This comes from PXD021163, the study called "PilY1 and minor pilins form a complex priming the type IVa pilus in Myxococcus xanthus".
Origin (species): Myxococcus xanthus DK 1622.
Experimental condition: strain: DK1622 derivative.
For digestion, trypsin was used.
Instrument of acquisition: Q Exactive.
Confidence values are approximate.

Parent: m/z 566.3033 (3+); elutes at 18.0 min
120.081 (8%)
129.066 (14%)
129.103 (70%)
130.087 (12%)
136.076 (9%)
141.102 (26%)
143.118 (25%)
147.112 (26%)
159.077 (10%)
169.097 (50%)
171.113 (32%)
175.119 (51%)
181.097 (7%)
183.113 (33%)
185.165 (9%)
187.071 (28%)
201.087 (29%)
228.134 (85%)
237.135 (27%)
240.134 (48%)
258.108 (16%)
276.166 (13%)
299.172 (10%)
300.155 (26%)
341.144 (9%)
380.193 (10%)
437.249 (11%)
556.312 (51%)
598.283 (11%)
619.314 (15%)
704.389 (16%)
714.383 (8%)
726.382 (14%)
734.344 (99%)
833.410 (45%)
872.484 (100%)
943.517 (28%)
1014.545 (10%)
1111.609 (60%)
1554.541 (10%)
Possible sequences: {"GAVAEGTPAAPATAAGEKK": 0.99}
Elemental formula: C72H121N21O26; Share of listed intensity explained: 50%; Bonds covered: 9 of 18; Source protein: Sec translocon accessory complex subunit YajC (yajC, Q1D3B5); Location: 97-115; Organism: Myxococcus xanthus; Precursor neutral mass: 1695.888 Da; Order not shown by the fragments: G1-A2, E5-T7, P11-A12, T13-K18
Peak assignments:
129.066,b2
129.103,y1-H2O
130.087,y1-NH3
147.112,y1
228.134,b3
240.134,int. PAA
258.108,int. AEG
299.172,b4
300.155,int. VAE
556.312,y12++
704.389,y7
726.382,y16-H2O++
872.484,y9
943.517,y10
1014.545,y11
1111.609,y12